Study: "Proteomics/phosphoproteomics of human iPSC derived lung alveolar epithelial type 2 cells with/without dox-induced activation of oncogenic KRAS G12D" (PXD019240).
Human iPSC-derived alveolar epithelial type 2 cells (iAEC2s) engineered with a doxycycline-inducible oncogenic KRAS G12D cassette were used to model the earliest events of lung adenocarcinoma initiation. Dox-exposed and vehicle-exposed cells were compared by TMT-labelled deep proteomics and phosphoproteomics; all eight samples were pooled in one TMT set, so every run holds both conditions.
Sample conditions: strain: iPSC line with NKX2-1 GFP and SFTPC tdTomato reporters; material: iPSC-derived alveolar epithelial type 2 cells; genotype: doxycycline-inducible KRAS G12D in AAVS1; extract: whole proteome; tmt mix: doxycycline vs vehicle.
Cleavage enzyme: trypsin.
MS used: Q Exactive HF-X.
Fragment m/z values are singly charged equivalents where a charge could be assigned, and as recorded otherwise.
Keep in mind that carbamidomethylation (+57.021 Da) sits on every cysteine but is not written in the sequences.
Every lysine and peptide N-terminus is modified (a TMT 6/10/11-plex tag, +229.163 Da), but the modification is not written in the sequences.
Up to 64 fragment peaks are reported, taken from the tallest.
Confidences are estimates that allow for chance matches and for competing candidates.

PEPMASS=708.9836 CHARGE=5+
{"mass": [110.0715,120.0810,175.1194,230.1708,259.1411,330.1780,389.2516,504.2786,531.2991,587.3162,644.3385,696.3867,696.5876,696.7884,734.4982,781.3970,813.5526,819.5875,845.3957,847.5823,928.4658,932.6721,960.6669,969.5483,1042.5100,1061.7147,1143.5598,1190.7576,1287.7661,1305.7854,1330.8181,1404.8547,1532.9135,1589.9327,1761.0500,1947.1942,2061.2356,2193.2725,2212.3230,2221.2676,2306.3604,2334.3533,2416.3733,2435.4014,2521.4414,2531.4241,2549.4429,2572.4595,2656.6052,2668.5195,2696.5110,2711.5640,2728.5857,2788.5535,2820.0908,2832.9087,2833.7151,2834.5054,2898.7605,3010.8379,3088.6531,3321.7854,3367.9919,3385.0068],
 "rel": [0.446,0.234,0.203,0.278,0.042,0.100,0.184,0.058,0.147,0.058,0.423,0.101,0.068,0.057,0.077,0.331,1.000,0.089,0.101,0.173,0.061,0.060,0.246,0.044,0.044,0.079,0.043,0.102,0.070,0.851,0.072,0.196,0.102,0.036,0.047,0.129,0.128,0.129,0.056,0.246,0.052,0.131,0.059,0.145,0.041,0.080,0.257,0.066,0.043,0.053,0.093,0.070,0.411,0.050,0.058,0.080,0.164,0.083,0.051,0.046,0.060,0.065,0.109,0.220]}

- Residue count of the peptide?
  A total of 24 residues.

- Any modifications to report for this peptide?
  Yes. What should be reported: oxidation on M20.

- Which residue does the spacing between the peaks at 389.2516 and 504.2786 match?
  The gap amounts to 115.0270; the matching residue is aspartate (D) at residue mass 115.0269.

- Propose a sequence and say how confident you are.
  FKLITEDVQGKNCLTNFHGM[Oxidation]DLTR
Reliability: 0.99

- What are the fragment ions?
  y1 at 175.1194 | y3 at 389.2516 | y4 at 504.2786 | y7 at 845.3957 | b2 at 734.4982 | b3 at 847.5823 | b4 at 960.6669 | b5 at 1061.7147 | b6 at 1190.7576 | b7 at 1305.7854 | b8 at 1404.8547 | b9 at 1532.9135 | b10 at 1589.9327 | b11 at 1947.1942 | b12 at 2061.2356 | b13 at 2221.2676 | b14 at 2334.3533 | b15 at 2435.4014 | b16 at 2549.4429 | b17 at 2696.5110 | y2-NH3 at 259.1411 | y5-CH4SO at 587.3162 | y6-CH4SO at 644.3385 | y7-CH4SO at 781.3970 | y8-CH4SO at 928.4658 | y9-CH4SO at 1042.5100 | y10-CH4SO at 1143.5598 | b7-H2O at 1287.7661 | b16-H2O at 2531.4241 | b21-CH4SO at 3088.6531 | a3 at 819.5875 | a4 at 932.6721 | a13 at 2193.2725 | a14 at 2306.3604 | a16 at 2521.4414 | a17 at 2668.5195 | immonium H at 110.0715 | immonium F at 120.0810 | tag ion at 230.1708

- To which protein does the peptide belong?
  Small ribosomal subunit protein eS1 (RPS3A, P61247), residues 84 to 107.